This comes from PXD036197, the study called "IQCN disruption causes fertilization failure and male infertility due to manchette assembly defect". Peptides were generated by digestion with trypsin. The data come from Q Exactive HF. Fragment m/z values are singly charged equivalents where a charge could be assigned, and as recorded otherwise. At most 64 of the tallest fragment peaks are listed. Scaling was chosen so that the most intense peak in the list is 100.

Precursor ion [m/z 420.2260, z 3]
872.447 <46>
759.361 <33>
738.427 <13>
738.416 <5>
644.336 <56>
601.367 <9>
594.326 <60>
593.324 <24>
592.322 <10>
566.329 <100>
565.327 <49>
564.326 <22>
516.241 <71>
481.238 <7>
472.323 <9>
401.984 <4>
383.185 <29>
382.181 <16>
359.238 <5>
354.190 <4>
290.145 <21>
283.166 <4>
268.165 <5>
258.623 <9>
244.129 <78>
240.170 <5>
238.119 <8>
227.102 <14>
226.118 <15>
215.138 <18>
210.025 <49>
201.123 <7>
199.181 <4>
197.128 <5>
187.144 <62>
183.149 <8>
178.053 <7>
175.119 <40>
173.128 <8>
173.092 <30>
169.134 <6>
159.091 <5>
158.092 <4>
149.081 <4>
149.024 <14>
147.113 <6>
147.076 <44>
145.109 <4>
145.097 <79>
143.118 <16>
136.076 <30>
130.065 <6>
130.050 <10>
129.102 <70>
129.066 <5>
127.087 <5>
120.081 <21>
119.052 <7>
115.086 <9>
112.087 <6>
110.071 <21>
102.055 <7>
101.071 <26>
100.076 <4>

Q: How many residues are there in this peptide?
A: 11 residues.

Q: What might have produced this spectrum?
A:
1) TATILDKPEDR: 0.99

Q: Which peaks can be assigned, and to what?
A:
  102.055 imm E
  112.087 imm R-NH3
  145.097 a2
  158.092 y1-NH3
  173.092 b2
  175.119 y1
  258.623 y4++
  290.145 y2
  516.241 y4
  644.336 y5
  759.361 y6
  872.447 y7